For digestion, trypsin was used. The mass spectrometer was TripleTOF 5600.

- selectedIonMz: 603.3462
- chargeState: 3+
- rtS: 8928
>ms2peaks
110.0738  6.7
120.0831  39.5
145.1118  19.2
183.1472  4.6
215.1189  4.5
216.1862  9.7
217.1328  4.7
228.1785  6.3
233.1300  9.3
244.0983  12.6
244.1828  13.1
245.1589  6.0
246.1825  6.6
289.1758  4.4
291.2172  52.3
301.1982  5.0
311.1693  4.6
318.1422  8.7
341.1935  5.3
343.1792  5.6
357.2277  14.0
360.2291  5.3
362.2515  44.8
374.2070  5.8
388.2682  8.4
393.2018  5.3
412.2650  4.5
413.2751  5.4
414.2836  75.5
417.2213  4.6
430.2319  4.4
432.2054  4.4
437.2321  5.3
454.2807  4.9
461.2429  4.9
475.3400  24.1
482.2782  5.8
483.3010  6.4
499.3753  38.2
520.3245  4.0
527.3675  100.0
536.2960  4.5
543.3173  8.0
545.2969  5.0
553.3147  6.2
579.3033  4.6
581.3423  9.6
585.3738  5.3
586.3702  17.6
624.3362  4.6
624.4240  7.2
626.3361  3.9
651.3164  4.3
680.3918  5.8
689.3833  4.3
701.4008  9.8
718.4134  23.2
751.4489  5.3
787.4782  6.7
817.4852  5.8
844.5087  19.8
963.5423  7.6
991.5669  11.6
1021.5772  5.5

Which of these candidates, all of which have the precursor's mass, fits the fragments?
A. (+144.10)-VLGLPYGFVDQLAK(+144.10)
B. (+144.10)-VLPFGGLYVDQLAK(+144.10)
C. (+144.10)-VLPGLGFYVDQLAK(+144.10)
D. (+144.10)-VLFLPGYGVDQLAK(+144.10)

It is A, (+144.10)-VLGLPYGFVDQLAK(+144.10). Ion matches (b and y): 12 for A, 6 for B, 7 for C and 6 for D.

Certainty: very high, 99%
Interpreted peaks:
- 527.3675: b4
- 414.2836: b3
- 291.2172: y1
- 362.2515: y2
- 120.0831: imm. F
- 499.3753: a4
- 475.3400: y3
- 718.4134: y5
- 844.5087: b7
- 586.3702: y4-NH3
- 991.5669: b8
- 701.4008: y5-NH3
- 216.1862: a1
- 318.1422: PYG internal
- 624.4240: b5
- 787.4782: b6
- 374.2070: LPY internal
- 817.4852: y6
- 1021.5772: y8
- 689.3833: y11-NH3++